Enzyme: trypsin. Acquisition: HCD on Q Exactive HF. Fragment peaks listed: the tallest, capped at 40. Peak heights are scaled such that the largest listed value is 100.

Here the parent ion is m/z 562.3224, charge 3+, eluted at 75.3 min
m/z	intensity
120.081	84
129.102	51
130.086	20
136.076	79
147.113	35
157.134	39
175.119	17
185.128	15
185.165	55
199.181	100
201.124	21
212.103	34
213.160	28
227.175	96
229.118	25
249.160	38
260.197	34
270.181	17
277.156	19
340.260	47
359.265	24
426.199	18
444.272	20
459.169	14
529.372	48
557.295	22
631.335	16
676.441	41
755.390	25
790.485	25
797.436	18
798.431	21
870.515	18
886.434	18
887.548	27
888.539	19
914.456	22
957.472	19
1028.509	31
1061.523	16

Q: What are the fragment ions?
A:
147.113  y(1) +K
260.197  y(2) +L
359.265  y(3) +V
529.372  y(5) +GI
676.441  y(6) +F
790.485  y(7) +N
444.272  y(8)++ +P
227.175  b(2) +IL
340.260  b(3) +L
798.431  b(7)
129.102  y(1)-H2O
130.086  y(1)-NH3
870.515  y(8)-NH3
199.181  a(2)
185.165  LV-CO internal
201.124  VE-CO internal
212.103  PN internal
213.160  LV internal
229.118  VE internal
270.181  GIV internal
459.169  VEDD internal
120.081  F immonium

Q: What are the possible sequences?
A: ILLVEDDPNFGIVLK (very high)

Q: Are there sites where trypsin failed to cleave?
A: There are none.